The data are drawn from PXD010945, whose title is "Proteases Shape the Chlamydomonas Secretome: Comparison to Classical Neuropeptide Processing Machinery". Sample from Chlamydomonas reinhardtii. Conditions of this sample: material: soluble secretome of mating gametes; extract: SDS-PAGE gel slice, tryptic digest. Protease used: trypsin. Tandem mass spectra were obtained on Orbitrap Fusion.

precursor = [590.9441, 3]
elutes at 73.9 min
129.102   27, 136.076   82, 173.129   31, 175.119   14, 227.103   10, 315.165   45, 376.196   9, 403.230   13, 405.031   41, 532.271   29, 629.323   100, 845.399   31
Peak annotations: 136.076: immonium Y, 175.119: y1, 227.103: int(EP), 315.165: y5^2+, 403.230: y3, 532.271: y4, 629.323: y5, 845.399: y7
ID: IGYNTDVYSEPEVER (confidence 0.90)
Mods: none | Formula: C77H115N19O29 | Error: -0.2 ppm | Matched intensity: 75% | Backbone bonds with an ion: 5 of 14 | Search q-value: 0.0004 | Order not shown by the fragments: I1-Y8, S9-E10, V13-E14